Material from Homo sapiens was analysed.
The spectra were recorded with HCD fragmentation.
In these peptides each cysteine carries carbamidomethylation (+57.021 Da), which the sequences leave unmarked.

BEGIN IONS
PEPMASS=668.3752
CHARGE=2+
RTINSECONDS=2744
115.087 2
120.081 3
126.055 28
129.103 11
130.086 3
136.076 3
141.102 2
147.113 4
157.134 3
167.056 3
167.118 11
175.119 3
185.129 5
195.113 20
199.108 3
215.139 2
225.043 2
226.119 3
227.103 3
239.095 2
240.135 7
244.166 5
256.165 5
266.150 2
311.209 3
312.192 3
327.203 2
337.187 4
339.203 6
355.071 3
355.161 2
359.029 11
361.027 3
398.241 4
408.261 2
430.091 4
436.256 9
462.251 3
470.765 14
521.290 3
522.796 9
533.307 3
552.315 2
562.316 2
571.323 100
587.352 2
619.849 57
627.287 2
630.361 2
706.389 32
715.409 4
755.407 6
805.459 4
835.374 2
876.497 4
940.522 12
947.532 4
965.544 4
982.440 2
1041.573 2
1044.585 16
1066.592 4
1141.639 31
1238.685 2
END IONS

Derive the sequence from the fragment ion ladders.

Taking the precursor at m/z 668.3752 with its charge of 2+, we get a neutral mass of 1334.736 Da.

Stepping through the y ions from the C-terminus, beginning from water plus a proton (19.018):
y1 147.113: +128.095 = K
y2 244.166: +97.053 = P
y4 398.241: +154.075 = possibly G + P (order not shown)
y6 552.315: +154.074 = possibly G + P (order not shown)
y8 706.389: +154.074 = possibly G + P (order not shown)
y9 805.459: +99.070 = V
y10 876.497: +71.038 = A
y11 947.532: +71.035 = A
y12 1044.585: +97.053 = P
y13 1141.639: +97.054 = P
y14 1238.685: +97.046 = P
Last y ion to whole peptide (MH+): 97.06 = P

The b ions, taken from the N-terminus, build up from a proton (1.007):
b2 195.113: +194.106 = a gap consistent with P + P
b? 630.361: +435.248 = a gap of unknown composition

These singly charged ions give only part of the sequence: PPPPAAV[gap 154.074][gap 154.074][gap 154.075]PK.

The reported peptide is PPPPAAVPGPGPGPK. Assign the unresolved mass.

154.074 Da is PG, whose residues add up to 154.074.
154.074 Da is PG, whose residues add up to 154.074.
154.075 Da is PG, whose residues add up to 154.074.
Whole peptide: calculated 1334.735 Da, measured 1334.736.

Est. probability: 0.99
Explained peaks:
y1-H2O 129.103
y1-NH3 130.086
y1 147.113
a2 167.118
b2 195.113
internal-PAA 240.135
y2 244.166
internal-PPA 266.150
internal-PPAA 337.187
internal-PAAV 339.203
y4 398.241
internal-PPAAV 436.256
y12 2+ 522.796
internal-PPPAAV 533.307
y6 552.315
y13 2+ 571.323
y14 2+ 619.849
b7 630.361
y8 706.389
y9 805.459
y10 876.497
y11 947.532
y12 1044.585
y13 1141.639
y14 1238.685